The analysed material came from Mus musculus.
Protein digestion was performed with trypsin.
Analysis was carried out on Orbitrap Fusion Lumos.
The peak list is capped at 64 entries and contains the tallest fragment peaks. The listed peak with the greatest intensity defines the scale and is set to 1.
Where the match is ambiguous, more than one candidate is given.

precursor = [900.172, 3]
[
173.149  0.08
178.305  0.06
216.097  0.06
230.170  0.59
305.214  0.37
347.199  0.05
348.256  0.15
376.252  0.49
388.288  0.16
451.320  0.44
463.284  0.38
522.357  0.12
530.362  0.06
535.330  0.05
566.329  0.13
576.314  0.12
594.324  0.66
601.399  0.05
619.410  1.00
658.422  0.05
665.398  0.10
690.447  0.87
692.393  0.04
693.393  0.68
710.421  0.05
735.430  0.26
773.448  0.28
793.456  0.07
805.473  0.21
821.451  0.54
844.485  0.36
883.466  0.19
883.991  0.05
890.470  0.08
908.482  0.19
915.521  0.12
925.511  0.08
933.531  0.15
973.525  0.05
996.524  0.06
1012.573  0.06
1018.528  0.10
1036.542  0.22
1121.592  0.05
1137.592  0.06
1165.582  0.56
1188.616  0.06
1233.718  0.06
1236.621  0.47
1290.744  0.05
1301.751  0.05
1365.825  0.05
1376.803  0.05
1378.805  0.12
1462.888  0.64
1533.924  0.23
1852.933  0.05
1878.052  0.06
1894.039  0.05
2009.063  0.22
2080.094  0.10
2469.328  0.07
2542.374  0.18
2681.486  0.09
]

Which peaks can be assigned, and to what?
451.32 is y1+ +K[TMTpro] | 522.36 is y2+ +A | 619.41 is y3+ +P | 690.45 is y4+ +A | 805.47 is y5+ +D | 933.53 is y6+ +Q | 1365.83 is y7+ +K[TMTpro] | 1462.89 is y8+ +P | 1533.92 is y9+ +A | 1878.05 is y12+ +SQE | 376.25 is b1+ +[TMTpro]-A | 463.28 is b2+ +S | 594.32 is b3+ +M | 693.39 is b4+ +V | 821.45 is b5+ +Q | 908.48 is b6+ +S | 1036.54 is b7+ +Q | 1165.58 is b8+ +E | 1236.62 is b9+ +A | 1894.04 is b12+ +PK[TMTpro]Q | 2009.06 is b13+ +D | 2080.09 is b14+ +A | 601.40 is y3-H2O+ | 915.52 is y6-H2O+ | 576.31 is b3-H2O+ | 890.47 is b6-H2O+ | 1018.53 is b7-H2O+ | 996.52 is b13-NH3++ | 348.26 is a1+ | 566.33 is a3+ | 665.40 is a4+ | 793.46 is a5+ | 1137.59 is a8+ | 216.10 is int(QS) | 530.36 is int(PK[TMTpro]) | 658.42 is int(PK[TMTpro]Q) | 773.45 is int(PK[TMTpro]QD) | 844.49 is int(PK[TMTpro]QDA) | 305.21 is whole tag

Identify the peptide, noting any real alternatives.
* [TMTpro]-ASMVQSQEAPK[TMTpro]QDAPAK[TMTpro]	very high

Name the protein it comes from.
Ribosome-binding protein 1 (Rrbp1, Q99PL5), residues 813 to 829.